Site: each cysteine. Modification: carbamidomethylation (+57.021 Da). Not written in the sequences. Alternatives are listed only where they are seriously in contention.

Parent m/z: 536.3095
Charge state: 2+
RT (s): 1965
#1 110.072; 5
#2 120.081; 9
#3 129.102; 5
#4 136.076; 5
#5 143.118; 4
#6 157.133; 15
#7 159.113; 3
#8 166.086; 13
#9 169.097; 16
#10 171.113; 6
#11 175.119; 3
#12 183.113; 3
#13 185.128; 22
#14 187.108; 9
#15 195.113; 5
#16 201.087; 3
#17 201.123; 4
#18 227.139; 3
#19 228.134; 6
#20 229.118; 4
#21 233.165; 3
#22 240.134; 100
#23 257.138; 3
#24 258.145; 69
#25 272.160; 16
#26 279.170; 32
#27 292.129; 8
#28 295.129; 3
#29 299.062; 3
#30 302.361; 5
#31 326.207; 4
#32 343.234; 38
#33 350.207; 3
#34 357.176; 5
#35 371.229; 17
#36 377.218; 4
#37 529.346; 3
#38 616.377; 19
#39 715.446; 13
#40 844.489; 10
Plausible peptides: {"AGVEVSALLGR": "leaning, 80%"}
Annotated peaks: 175.119 [y1]; 228.134 [b3]; 357.176 [b4]; 529.346 [y5]; 616.377 [y6]; 715.446 [y7]; 844.489 [y8]

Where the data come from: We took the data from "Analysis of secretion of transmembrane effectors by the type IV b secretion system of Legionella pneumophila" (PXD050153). The sample was prepared from Legionella pneumophila. The peptides come from proteins digested with trypsin. MS2 spectra: HCD, acquired on Q Exactive.